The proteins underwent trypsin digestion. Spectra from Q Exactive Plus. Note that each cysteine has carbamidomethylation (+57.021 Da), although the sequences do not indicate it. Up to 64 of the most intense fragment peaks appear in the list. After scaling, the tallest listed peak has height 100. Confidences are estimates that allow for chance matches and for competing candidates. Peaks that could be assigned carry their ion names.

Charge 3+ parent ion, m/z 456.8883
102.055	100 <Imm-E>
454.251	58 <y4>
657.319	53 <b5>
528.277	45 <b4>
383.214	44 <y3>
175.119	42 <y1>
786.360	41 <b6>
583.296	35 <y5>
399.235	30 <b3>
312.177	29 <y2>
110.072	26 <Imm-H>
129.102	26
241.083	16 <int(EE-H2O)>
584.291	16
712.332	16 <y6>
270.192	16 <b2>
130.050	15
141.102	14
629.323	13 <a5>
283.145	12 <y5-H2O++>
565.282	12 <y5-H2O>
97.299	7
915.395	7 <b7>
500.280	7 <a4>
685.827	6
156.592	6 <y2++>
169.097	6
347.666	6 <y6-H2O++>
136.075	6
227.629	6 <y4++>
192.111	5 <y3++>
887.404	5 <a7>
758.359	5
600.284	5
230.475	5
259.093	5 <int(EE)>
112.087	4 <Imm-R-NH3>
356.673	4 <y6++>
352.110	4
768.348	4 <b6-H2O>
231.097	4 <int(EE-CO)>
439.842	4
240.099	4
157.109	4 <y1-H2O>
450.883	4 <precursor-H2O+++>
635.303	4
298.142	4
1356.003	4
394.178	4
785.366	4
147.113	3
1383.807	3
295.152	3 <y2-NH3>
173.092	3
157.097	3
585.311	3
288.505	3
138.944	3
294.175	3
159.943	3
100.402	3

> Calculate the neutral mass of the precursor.
The m/z less the proton mass (1.00728), all multiplied by 3, is 1367.643 Da.

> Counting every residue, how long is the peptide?
A total of 11 residues.

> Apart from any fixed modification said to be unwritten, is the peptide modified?
No.

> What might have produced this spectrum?
RLEEEEEAAHR
Estimated probability: 0.99